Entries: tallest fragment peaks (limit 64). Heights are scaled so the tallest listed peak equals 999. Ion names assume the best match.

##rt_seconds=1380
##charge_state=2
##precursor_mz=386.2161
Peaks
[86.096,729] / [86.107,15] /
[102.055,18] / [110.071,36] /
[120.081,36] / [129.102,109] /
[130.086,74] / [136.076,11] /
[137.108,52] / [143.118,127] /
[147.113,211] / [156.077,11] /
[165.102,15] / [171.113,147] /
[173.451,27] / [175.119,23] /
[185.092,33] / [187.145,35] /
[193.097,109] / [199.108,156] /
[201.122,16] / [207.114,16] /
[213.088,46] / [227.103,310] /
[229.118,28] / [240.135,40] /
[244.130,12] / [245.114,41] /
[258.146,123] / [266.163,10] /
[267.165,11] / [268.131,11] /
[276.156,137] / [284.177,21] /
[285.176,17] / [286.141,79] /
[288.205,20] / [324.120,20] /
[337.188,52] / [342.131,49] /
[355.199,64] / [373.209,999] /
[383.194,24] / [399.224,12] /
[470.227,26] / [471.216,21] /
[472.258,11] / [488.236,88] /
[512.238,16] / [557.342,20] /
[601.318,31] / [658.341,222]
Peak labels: 147.113 y1 +K; 276.156 y2 +E; 373.209 y3 +P; 488.236 y4 +D; 601.318 y5 +L; 658.341 y6 +G; 171.113 b2 +LG; 399.224 b4 +LD; 129.102 y1-H2O; 130.086 y1-NH3; 258.146 y2-H2O; 355.199 y3-H2O; 470.227 y4-H2O; 143.118 a2; 185.092 internal DP-CO; 199.108 internal PE-CO; 201.122 internal LD-CO; 213.088 internal DP; 227.103 internal PE; 229.118 internal LD; 286.141 internal GLD; 324.120 internal DPE-H2O; 342.131 internal DPE; 383.194 internal GLDP; 86.096 immonium L/I; 102.055 immonium E
Proposed sequence: LGLDPEK
Reliability: 95%
Other candidates: n/a
PTMs: none
Elemental formula: C34H58N8O12
Monoisotopic mass: 770.4174 Da
From protein: ABC transporter, solute-binding protein (HMPREF0397_0709, D5RBX4)
Location: 151-157
Organism: Fusobacterium nucleatum
Neutral mass: 770.418 Da
Residues whose order the peaks leave open: none

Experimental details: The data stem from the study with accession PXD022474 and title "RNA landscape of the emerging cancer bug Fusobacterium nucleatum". Organism of origin: Fusobacterium nucleatum subsp. nucleatum ATCC 23726. Sample conditions: strain: ATCC 23726. Protein cleavage by trypsin. Fragmentation: HCD; instrument: Orbitrap Fusion.